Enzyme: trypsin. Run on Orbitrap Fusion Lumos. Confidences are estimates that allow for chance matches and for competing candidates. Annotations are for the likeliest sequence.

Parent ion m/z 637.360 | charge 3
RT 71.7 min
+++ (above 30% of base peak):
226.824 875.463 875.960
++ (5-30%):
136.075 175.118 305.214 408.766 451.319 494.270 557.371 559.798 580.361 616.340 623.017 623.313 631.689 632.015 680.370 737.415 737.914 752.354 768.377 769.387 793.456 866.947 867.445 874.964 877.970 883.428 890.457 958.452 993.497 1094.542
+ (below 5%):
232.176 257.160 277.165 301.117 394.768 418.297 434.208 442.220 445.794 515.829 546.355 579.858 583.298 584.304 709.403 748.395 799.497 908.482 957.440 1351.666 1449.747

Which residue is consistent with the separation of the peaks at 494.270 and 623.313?
The spacing of 129.043 matches glutamate (E), whose residue mass is 129.043.

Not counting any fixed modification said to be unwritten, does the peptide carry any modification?
Reportable modification: yes; a TMTpro tag on the N-terminus.

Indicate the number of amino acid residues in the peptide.
Its length is 13 residues.

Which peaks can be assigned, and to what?
y1 +R (175.118), y4 +GYV (494.270), y5 +E (623.313), y6 +E (752.354), y8 +LQ (993.497), y9 +T (1094.542), y12 +LLE (1449.747), b4++ (408.766), b6++ +TL (515.829), b7++ +Q (579.858), b10++ +EEG (737.415), y2-NH3 (257.160), b2-NH3 (557.371), b4-NH3 (799.497), prec-NH3+++ (631.689), immonium Y (136.075), tag ion (305.214), b10++ isotope (737.914)

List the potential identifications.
{"[+304.2071]-RLLETLQEEGYVR": "firm"}